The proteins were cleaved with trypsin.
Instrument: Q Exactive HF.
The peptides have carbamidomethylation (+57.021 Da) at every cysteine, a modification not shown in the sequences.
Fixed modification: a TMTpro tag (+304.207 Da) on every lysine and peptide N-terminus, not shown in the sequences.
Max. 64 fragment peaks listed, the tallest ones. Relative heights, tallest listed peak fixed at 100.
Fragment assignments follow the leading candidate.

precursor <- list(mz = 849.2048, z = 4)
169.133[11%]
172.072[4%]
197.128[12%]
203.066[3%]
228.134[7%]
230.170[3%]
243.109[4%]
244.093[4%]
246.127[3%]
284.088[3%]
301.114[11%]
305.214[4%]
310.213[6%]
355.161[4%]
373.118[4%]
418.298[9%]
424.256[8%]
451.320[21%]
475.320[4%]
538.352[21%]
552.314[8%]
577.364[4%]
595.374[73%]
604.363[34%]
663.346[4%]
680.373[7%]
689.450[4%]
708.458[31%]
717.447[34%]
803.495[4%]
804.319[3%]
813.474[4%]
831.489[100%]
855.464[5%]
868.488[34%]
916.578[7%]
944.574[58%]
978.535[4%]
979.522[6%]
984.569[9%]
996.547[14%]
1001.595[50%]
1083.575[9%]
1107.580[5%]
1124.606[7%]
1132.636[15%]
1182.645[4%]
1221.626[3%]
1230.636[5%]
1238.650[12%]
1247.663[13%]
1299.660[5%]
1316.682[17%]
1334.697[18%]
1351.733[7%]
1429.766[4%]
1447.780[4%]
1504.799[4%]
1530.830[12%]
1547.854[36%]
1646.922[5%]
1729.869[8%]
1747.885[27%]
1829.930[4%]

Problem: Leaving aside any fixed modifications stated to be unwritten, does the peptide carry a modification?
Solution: No reportable modification.

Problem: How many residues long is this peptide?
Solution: Peptide length = 26 residues.

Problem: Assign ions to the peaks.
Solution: 451.320 is y1 +K; 538.352 is y2 +S; 595.374 is y3 +G; 708.458 is y4 +L; 868.488 is y5 +C; 996.547 is y6 +Q; 1124.606 is y7 +Q; 1238.650 is y8 +N; 1351.733 is y9 +L; 1547.854 is y11 +PV; 1646.922 is y12 +V; 418.298 is b1 +L; 475.320 is b2 +G; 604.363 is b3 +E; 717.447 is b4 +L; 831.489 is b5 +N; 944.574 is b6 +I; 1001.595 is b7 +G; 1132.636 is b8 +M; 1247.663 is b9 +D; 1334.697 is b10 +S; 1447.780 is b11 +L; 1504.799 is b12 +G; 1747.885 is b14 +NE; 577.364 is y3-H2O; 978.535 is y6-H2O; 979.522 is y6-NH3; 1107.580 is y7-NH3; 1221.626 is y8-NH3; 1530.830 is y11-NH3; 813.474 is b5-H2O; 984.569 is b7-NH3; 1230.636 is b9-NH3; 1316.682 is b10-H2O; 1429.766 is b11-H2O; 1729.869 is b14-H2O; 1829.930 is b15-NH3; 689.450 is a4; 803.495 is a5; 916.578 is a6; 169.133 is internal-VP-CO; 172.072 is internal-GN; 197.128 is internal-VP; 203.066 is internal-DS; 228.134 is internal-LN; 243.109 is internal-NQ; 244.093 is internal-NE; 301.114 is internal-GNE; 310.213 is internal-PVL; 424.256 is internal-PVLN; 552.314 is internal-PVLNQ; 680.373 is internal-PVLNQQ; 305.214 is intact tag

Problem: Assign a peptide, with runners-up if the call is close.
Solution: LGELNIGMDSLGNEVPVLNQQCLGSK (99%)

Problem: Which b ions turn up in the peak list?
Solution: b1, b2, b3, b4, b5, b6, b7, b8, b9, b10, b11, b12 and b14.

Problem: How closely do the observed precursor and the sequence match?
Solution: Calculation gives m/z 849.2055, hence an error of -0.8 ppm.

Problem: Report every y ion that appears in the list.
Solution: y1, y2, y3, y4, y5, y6, y7, y8, y9, y11 and y12.

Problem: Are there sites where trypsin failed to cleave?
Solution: Missed cleavages: none.